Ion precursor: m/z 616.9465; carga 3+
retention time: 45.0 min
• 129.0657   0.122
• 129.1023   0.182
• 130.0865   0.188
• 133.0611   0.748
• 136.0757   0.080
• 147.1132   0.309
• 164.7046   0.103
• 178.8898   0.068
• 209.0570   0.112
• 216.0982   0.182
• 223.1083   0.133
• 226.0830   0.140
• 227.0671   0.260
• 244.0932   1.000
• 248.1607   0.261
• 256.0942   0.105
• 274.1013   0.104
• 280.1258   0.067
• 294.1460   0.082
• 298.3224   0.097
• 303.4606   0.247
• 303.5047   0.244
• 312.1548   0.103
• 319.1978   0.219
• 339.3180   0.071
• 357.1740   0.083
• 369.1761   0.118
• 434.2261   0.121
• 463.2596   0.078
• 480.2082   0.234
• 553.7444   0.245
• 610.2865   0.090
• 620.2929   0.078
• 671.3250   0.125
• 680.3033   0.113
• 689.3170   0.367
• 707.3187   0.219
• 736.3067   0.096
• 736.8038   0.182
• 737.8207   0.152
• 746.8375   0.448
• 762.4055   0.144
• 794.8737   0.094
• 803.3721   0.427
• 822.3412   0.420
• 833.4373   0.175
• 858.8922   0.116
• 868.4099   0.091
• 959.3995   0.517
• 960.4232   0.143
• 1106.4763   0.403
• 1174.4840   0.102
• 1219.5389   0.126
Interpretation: DQLDGTLFHDSADDATK (prob. 99%)
PTMs: none
Chemical formula: C77H117N21O32
Error: +0.2 ppm
Intensity explained: 67%
Protein match: Zinc finger protein ZPR1 (Zpr1, Q9W379)
Position in protein: 365-381
Organism: Drosophila melanogaster
Interpreted peaks: 147.1132 = y1 +K, 248.1607 = y2 +T, 319.1978 = y3 +A, 434.2261 = y4 +D, 620.2929 = y6 +AD, 707.3187 = y7 +S, 822.3412 = y8 +D, 959.3995 = y9 +H, 480.2082 = y9 2+, 1106.4763 = y10 +F, 553.7444 = y10 2+, 1219.5389 = y11 +L, 610.2865 = y11 2+, 689.3170 = y13 2+ +GT, 746.8375 = y14 2+ +D, 803.3721 = y15 2+ +L, 244.0932 = b2 +DQ, 357.1740 = b3 +L, 129.1023 = y1-H2O, 130.0865 = y1-NH3, 680.3033 = y13-H2O 2+, 737.8207 = y14-H2O 2+, 794.8737 = y15-NH3 2+, 858.8922 = y16-NH3 2+, 226.0830 = b2-H2O, 227.0671 = b2-NH3, 216.0982 = a2, 256.0942 = internal-DGT-H2O, 274.1013 = internal-DGT

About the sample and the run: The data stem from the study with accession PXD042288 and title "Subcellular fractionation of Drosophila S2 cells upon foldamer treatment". This one is from Drosophila melanogaster. Sample conditions: material: cultured cells; medium: Schneider's Drosophila medium; time: 48 h. Digested with trypsin. Fragment spectra were generated by HCD and measured on Q Exactive HF.